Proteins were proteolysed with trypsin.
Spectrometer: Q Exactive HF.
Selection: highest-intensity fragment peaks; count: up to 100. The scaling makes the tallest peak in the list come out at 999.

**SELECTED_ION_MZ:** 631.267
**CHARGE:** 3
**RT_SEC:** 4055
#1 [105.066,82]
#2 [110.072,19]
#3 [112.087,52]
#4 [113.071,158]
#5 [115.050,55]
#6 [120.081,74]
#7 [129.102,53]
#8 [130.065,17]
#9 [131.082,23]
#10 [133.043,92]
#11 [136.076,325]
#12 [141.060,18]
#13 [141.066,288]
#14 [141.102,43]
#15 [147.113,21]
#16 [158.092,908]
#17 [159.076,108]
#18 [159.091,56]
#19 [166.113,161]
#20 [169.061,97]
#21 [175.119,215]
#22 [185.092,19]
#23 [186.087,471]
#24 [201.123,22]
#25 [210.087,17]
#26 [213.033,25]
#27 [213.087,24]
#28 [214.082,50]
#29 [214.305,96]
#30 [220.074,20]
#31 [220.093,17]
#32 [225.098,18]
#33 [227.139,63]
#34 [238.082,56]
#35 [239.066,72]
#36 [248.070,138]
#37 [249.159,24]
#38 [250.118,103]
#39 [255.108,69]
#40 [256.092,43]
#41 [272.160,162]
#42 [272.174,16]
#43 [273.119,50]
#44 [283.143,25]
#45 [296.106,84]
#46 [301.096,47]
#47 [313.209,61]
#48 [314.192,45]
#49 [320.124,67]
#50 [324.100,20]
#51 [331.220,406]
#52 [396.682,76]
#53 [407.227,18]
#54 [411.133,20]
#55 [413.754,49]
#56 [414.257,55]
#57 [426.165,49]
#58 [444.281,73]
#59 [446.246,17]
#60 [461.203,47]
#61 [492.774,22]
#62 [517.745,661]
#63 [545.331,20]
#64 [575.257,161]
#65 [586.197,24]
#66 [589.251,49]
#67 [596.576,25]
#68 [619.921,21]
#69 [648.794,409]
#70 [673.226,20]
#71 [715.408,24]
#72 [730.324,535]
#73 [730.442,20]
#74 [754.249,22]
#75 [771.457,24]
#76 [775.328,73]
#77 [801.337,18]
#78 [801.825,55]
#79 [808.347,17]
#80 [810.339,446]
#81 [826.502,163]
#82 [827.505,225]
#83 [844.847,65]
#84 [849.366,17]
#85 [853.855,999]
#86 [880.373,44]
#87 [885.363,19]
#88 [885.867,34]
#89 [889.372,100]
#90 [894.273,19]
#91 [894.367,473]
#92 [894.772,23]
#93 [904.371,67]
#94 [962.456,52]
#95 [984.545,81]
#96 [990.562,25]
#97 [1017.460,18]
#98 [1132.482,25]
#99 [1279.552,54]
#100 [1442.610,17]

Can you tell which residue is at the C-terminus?
Arginine (R)

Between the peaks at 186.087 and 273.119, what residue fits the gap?
That is a gap of 87.032, so it matches serine (S) (residue mass 87.032).

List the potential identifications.
1. NASC(+57.02)YFDIEWC(+57.02)DRR 99%

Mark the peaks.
[(175.119, "y1"), (331.220, "y2"), (166.113, "y2++"), (446.246, "y3"), (396.682, "y5++"), (461.203, "y6++"), (517.745, "y7++"), (575.257, "y8++"), (648.794, "y9++"), (730.324, "y10++"), (810.339, "y11++"), (853.855, "y12++"), (889.372, "y13++"), (186.087, "b2"), (273.119, "b3"), (313.209, "y2-H2O"), (314.192, "y2-NH3"), (589.251, "y4-NH3"), (775.328, "y5-NH3"), (904.371, "y6-NH3"), (1017.460, "y7-NH3"), (1132.482, "y8-NH3"), (1279.552, "y9-NH3"), (1442.610, "y10-NH3"), (801.337, "y11-H2O++"), (801.825, "y11-NH3++"), (844.847, "y12-H2O++"), (880.373, "y13-H2O++"), (169.061, "b2-NH3"), (255.108, "b3-H2O"), (256.092, "b3-NH3"), (158.092, "a2"), (131.082, "internal-AS-CO"), (141.066, "internal-AS-H2O"), (159.076, "internal-AS"), (220.074, "internal-SC(+57.02)-CO"), (248.070, "internal-SC(+57.02)"), (296.106, "internal-C(+57.02)Y-CO"), (324.100, "internal-C(+57.02)Y"), (411.133, "internal-SC(+57.02)Y"), (426.165, "internal-YFD"), (586.197, "internal-C(+57.02)YFD"), (112.087, "imm R-NH3"), (120.081, "imm F"), (133.043, "imm C(cam)"), (136.076, "imm Y"), (159.091, "imm W")]

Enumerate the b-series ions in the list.
b2 and b3.

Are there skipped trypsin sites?
Missed after R13; count 1.

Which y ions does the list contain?
y1, y2, y3, y5, y6, y7, y8, y9, y10, y11, y12 and y13.